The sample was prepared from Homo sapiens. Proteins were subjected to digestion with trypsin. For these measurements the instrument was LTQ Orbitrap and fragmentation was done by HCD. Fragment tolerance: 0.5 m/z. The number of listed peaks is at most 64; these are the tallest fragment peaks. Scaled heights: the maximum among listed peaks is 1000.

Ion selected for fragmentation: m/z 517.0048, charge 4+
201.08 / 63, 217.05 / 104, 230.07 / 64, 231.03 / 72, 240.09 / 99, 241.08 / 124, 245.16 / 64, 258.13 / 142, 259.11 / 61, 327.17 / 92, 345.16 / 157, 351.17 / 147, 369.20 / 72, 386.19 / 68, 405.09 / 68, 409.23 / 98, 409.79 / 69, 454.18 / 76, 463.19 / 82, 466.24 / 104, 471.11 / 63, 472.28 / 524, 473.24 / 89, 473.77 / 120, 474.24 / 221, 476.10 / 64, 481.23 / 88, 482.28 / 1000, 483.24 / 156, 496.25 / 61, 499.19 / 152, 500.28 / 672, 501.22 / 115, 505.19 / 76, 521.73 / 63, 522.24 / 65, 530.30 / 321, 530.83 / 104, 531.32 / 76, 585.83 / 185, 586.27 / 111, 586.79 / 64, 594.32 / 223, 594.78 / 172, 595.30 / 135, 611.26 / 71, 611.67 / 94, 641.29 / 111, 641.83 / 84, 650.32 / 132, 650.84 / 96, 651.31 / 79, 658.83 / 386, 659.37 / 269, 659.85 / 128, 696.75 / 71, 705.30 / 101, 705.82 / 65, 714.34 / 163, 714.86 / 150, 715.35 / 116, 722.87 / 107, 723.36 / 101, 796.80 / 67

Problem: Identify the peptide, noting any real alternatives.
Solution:
- SEQEFQEQLESARREAK | 99%

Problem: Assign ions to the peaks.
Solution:
mz,ion
482.28,y12 3+
658.83,y11 2+
530.30,y9 2+
659.37,y5
594.32,y10 2+
474.24,b4
345.16,b3
473.77,y8 2+
722.87,y12 2+
217.05,b2
409.23,y7 2+
327.17,b3-H2O

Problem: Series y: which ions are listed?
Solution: y5, y7, y8, y9, y10, y11 and y12.